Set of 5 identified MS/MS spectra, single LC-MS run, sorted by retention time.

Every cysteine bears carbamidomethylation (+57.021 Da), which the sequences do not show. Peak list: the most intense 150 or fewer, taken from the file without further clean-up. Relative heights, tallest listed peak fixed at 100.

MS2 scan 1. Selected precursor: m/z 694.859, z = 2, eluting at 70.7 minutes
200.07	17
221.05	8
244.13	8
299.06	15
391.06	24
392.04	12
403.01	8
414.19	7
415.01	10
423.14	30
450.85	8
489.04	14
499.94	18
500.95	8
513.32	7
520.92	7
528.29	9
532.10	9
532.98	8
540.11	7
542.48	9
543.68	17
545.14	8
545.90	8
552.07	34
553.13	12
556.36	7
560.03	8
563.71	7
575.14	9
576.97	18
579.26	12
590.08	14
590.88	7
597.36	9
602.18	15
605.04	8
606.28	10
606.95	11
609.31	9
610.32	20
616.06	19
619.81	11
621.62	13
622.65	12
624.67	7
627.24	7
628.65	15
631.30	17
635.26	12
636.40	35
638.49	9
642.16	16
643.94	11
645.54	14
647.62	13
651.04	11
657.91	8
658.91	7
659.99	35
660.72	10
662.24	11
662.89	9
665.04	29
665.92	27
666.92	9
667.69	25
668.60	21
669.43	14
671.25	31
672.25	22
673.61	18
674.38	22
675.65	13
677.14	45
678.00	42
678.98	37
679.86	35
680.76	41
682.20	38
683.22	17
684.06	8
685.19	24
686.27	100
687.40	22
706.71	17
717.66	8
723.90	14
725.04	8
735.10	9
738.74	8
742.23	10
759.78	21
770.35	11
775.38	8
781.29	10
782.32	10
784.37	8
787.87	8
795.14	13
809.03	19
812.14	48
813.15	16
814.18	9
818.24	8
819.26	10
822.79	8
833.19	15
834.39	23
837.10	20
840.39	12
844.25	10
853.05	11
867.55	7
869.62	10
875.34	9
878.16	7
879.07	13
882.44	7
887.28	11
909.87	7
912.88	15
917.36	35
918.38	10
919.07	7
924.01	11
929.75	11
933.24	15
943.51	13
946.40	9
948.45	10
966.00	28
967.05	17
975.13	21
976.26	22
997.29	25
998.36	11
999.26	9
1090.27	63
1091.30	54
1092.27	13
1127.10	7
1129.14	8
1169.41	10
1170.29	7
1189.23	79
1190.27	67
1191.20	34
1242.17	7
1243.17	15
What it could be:
1. AQVDYFIEYLK [very strong]
PTMs: none; Share of listed intensity explained: 21%; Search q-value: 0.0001
Labelled peaks: b3 299.06, y3 423.14, y4 552.07, y4 M+1 553.13, b5 576.97, y5 665.04, y6 812.14, y6 M+1 813.15, b7 837.10, y7 975.13, y8 1090.27, y8 M+1 1091.30, b9 1129.14, y9 1189.23, y9 M+1 1190.27, b10 1242.17

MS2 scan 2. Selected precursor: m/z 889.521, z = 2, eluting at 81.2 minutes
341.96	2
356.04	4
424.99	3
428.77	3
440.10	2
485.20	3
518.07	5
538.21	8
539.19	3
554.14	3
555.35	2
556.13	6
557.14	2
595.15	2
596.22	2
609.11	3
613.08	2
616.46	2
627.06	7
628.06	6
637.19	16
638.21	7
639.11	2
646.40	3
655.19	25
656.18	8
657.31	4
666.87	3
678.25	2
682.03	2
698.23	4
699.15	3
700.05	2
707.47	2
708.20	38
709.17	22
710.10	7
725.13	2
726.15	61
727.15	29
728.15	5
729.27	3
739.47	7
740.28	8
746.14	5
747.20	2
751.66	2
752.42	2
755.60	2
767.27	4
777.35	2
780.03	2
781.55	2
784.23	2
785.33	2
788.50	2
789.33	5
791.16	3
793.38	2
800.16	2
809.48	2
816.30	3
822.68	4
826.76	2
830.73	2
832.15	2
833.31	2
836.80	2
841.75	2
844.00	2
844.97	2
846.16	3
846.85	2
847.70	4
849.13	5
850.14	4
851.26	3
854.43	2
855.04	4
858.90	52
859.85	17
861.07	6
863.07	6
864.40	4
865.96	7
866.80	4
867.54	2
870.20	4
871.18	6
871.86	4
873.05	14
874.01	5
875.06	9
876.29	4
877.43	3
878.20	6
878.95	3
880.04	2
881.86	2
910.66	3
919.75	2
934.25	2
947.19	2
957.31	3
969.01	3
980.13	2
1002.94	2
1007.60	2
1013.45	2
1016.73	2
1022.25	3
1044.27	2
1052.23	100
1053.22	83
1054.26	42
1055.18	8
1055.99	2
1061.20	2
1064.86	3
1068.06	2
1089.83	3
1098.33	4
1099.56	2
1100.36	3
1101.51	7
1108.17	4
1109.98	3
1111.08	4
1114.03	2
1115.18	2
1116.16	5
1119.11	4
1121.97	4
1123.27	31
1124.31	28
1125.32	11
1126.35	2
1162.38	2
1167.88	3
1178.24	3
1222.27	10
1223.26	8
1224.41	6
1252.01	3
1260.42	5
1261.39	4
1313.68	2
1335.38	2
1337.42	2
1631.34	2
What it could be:
1. TVLELVAPPQLVEELK [strong]
PTMs: none; Share of listed intensity explained: 47%; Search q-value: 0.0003
Labelled peaks: b4-H2O 424.99, y4 518.07, b5-H2O 538.21, b5-H2O M+1 539.19, b5 556.13, b5 M+1 557.14, a6 627.06, b6-H2O 637.19, b6-H2O M+1 638.21, b6 655.19, b6 M+1 656.18, a7 698.23, b7-H2O 708.20, b7-H2O M+1 709.17, b7 726.15, b7 M+1 727.15, y9 1052.23, y9 M+1 1053.22, y10 1123.27, y11 1222.27, y11 M+1 1223.26, b12 1260.42, b12 M+1 1261.39

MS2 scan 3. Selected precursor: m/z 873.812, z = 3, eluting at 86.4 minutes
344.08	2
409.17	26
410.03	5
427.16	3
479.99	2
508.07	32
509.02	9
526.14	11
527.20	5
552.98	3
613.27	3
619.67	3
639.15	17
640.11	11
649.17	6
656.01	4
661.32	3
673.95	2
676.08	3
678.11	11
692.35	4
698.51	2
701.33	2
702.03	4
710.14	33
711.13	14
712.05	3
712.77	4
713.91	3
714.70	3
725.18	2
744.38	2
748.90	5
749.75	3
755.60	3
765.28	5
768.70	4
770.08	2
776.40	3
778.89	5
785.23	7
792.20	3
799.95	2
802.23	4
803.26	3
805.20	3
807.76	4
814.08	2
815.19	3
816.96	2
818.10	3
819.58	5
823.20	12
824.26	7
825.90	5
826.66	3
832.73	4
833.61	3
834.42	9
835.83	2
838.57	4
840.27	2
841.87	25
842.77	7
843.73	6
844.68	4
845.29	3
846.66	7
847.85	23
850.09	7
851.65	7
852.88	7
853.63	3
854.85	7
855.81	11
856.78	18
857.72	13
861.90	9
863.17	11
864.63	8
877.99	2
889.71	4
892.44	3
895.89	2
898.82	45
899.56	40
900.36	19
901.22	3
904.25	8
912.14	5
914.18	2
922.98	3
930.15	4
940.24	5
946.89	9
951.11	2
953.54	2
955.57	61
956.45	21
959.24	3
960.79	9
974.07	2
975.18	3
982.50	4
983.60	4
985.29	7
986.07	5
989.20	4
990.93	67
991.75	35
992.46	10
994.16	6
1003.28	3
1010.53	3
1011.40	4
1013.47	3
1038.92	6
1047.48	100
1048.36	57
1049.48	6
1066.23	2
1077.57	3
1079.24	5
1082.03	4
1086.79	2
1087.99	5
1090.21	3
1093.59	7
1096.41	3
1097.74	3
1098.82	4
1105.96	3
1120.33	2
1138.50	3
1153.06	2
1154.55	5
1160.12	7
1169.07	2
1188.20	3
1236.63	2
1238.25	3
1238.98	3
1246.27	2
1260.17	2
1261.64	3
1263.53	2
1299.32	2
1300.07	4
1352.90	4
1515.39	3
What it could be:
1. [-17.0265]-QTITVLALNNAAMGSLTSGHPLSVIK [strong]
PTMs: cyclisation to pyroglutamate on the N-terminus; Share of listed intensity explained: 39%; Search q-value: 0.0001
Labelled peaks: b4-H2O 409.17, b5-H2O 508.07, b5-H2O M+1 509.02, b5 526.14, b5 M+1 527.20, b6 639.15, b7 710.14, b7 M+1 711.13, b8 823.20, b8 M+1 824.26, y17++ or b17++ 841.87, y18++ 898.82, y19-NH3++ or y19-H2O++ 946.89, y19++ 955.57, y20++ 990.93, y21++ 1047.48

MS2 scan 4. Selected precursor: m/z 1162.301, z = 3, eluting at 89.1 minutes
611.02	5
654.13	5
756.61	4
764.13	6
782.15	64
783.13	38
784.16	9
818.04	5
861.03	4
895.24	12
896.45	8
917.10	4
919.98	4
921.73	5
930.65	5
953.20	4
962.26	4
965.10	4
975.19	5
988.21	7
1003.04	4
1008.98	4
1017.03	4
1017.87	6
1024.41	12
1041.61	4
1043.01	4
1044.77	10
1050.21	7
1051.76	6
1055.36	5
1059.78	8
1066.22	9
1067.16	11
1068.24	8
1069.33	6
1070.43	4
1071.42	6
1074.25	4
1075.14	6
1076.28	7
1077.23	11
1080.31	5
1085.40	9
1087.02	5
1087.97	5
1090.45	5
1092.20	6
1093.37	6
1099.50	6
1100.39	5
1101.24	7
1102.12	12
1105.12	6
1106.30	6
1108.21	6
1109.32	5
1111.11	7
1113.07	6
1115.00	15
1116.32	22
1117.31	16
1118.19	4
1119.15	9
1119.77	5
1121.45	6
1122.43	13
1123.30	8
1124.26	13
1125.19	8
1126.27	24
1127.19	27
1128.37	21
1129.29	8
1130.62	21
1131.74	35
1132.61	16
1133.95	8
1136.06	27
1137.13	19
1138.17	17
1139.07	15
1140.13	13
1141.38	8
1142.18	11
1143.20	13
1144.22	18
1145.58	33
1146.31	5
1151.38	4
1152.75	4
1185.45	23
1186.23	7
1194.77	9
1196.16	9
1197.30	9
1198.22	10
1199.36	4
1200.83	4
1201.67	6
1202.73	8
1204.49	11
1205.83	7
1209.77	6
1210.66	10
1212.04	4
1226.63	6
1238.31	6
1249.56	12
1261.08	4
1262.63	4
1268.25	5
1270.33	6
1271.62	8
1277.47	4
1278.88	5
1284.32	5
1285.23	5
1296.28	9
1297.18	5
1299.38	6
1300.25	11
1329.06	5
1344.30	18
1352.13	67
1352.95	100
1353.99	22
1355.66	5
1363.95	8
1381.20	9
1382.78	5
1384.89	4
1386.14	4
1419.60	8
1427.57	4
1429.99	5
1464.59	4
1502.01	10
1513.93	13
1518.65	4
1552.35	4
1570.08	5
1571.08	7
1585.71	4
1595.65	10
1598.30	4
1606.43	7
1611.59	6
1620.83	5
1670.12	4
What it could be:
1. ALAFVTLNSAKPGLQFIDNSLFAGNLPPELAQK [strong]
PTMs: none; Share of listed intensity explained: 19%; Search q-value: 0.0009
Labelled peaks: y7 782.15, y7 M+1 783.13, y8 895.24, b10 988.21, b20++ 1044.77, y10 1066.22, y30+++ 1077.23, b11 1116.32, b11 M+1 1117.31, a12 or y22++ 1185.45, b26++ 1352.13, b29++ 1513.93

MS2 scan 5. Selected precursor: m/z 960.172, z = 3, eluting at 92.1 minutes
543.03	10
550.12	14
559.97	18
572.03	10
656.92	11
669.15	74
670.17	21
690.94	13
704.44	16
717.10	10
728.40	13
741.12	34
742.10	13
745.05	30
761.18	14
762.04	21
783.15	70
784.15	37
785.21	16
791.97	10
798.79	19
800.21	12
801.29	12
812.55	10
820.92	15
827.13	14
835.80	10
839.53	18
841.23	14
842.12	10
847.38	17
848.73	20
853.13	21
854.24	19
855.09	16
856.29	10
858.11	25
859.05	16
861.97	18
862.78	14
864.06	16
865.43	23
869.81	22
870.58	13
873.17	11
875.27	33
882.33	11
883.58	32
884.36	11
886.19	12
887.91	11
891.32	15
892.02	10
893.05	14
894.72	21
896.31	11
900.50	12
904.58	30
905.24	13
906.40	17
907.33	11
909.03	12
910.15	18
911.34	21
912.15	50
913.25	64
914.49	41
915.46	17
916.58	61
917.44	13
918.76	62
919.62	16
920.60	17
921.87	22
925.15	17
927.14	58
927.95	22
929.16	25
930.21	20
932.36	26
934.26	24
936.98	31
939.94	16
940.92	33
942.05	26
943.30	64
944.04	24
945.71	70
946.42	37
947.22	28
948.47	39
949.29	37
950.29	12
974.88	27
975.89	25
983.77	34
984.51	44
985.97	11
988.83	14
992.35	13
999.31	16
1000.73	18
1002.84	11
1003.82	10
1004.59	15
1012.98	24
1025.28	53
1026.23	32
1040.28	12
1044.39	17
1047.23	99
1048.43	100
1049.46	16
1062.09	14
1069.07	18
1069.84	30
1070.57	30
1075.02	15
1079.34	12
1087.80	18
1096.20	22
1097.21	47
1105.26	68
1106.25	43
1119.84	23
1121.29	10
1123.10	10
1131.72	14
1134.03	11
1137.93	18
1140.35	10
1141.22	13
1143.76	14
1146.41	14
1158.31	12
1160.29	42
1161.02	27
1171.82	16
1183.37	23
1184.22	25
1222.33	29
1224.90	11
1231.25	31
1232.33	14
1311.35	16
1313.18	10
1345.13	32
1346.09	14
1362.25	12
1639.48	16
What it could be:
1. DKVDIAVLNTAGQELQSAIENPHFGVL [very strong]
PTMs: none; Share of listed intensity explained: 23%; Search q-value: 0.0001
Labelled peaks: y5 572.03, y6 669.15, y6 M+1 670.17, b7 741.12, b7 M+1 742.10, y7 783.15, y15++ 841.23, y16++ 869.81, b17++ 892.02, y17++ 905.24, y8 912.15, b26+++ 916.58, b18++ 927.14, b19++ 983.77, y19++ 1012.98, y9 1025.28, y9 M+1 1026.23, b20++ 1048.43, y10-NH3 1079.34, b21++ 1105.26, b11 1140.35, y11 1183.37, y12 1311.35

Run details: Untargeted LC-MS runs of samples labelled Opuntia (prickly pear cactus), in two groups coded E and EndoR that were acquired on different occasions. Protein digestion was performed with trypsin. Spectra were acquired by CID fragmentation. Fragment tolerance: 0.5 m/z.